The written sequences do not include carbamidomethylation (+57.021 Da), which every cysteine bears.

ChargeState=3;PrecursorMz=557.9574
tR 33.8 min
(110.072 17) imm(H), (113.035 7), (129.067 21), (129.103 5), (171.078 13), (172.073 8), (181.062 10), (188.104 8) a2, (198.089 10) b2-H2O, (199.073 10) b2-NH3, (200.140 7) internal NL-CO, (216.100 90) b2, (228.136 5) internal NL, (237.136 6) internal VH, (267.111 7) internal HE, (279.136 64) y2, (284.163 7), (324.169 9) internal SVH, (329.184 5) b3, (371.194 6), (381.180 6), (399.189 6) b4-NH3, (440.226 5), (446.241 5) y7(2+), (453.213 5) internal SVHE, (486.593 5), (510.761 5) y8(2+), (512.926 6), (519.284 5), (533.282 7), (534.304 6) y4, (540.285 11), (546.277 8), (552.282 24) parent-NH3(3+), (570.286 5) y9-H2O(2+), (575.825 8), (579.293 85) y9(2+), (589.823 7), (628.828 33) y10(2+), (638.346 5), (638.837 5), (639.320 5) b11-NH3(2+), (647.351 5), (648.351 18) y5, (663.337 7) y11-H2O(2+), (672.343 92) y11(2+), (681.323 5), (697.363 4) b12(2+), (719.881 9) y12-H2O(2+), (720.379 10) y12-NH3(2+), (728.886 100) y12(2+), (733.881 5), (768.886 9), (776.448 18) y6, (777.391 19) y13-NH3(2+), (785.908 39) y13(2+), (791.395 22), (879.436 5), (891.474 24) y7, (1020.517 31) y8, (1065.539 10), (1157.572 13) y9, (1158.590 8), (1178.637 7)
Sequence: TNLSVHEDKNRVPY [high]
PTMs: none; Calculated monoisotopic mass: 1670.8376 Da; Error: +7.6 ppm; Explained intensity: 78%; Protein match: Kinesin-1 heavy chain (KIF5B, P33176); Position in protein: 151-164; Species: Homo sapiens

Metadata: Organism of origin: Homo sapiens. MS/MS fragmentation: HCD.